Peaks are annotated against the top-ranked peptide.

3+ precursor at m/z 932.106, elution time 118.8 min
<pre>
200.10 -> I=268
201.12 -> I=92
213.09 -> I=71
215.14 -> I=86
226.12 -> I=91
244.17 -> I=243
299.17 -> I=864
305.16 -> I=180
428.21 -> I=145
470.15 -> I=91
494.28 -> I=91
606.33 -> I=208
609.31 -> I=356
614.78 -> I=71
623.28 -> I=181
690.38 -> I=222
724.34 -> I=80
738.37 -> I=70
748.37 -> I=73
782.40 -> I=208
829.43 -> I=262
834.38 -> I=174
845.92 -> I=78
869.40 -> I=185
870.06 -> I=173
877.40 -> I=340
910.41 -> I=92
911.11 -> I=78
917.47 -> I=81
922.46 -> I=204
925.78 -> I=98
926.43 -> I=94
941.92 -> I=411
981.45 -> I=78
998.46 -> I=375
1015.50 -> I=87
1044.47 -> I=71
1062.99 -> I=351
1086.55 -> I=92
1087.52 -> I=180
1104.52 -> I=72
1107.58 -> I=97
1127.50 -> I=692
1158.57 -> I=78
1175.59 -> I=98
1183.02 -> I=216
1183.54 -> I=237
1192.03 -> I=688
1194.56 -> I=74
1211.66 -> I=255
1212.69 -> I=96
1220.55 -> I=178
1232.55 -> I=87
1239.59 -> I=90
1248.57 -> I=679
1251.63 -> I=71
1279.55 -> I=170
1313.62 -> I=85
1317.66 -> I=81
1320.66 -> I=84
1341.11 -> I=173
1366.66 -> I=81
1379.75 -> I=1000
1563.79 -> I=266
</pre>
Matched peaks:
* 299.17 = b3
* 1127.50 = y18^2+
* 1192.03 = y19^2+
* 1248.57 = y20^2+
* 941.92 = y15^2+
* 998.46 = y16^2+
* 609.31 = y4
* 1062.99 = y17^2+
* 877.40 = y14^2+
* 1183.02 = y19-H2O^2+
* 305.16 = y4^2+
* 1220.55 = b21-NH3^2+
* 1341.11 = y22^2+
* 428.21 = internal GQLE
* 926.43 = precursor-NH3^3+
* 494.28 = y3
* 1239.59 = y20-H2O^2+
* 724.34 = y5
* 748.37 = y12^2+
Potential peptides:
1. LGQLEEELEEEQSNSELLN[+0.9840]DRYR (confidence 98%)
Formula: C116H184N32O48 | Cleavages seen: 12 of 22 | Protein: Myosin-14 (MYH14, Q7Z406) | Protein positions: 1755-1777 | Measured neutral mass: 2793.296 Da

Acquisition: The analysed material came from Homo sapiens. Experimental condition: material: colon mucosal biopsy (sigmoid colon); clinical group: healthy; treatment: formalin-fixed paraffin-embedded; time: 30 min at room temperature before stabilization; method: label-free nanoLC-MS/MS, Q Exactive Plus, positive HCD. The peptides come from proteins digested with trypsin. The method of fragmentation was HCD.